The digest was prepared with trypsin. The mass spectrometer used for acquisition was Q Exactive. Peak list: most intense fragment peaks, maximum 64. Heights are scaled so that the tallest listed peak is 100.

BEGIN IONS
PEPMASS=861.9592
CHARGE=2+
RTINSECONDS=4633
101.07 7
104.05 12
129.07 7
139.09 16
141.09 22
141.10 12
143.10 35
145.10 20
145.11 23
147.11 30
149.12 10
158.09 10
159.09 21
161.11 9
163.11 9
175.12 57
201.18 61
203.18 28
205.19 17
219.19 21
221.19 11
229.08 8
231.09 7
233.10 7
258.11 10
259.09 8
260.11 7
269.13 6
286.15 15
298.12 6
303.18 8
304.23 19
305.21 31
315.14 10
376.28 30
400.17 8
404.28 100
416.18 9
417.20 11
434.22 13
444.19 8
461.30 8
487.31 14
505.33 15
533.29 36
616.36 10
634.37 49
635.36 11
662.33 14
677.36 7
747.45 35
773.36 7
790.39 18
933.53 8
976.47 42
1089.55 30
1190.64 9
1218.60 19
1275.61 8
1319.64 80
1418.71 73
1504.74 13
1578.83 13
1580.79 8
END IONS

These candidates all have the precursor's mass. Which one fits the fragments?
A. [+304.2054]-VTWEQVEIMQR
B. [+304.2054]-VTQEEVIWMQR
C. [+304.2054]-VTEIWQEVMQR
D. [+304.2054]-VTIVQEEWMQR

Select C ([+304.2054]-VTEIWQEVMQR). Series b and y, matched ions: 7 for A, 7 for B, 16 for C and 7 for D.

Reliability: 99%
Matched peaks: 101.07 is imm(Q) | 104.05 is imm(M) | 158.09 is y1-NH3 | 159.09 is imm(W) | 175.12 is y1 | 258.11 is internal QE | 260.11 is internal MQ | 286.15 is y2-NH3 | 303.18 is y2 | 315.14 is internal WQ | 376.28 is a1 | 404.28 is b1 | 434.22 is y3 | 444.19 is internal WQE | 487.31 is b2-H2O | 505.33 is b2 | 533.29 is y4 | 616.36 is b3-H2O | 634.37 is b3 | 662.33 is y5 | 747.45 is b4 | 773.36 is y6-NH3 | 790.39 is y6 | 933.53 is b5 | 976.47 is y7 | 1089.55 is y8 | 1190.64 is b7 | 1218.60 is y9 | 1319.64 is y10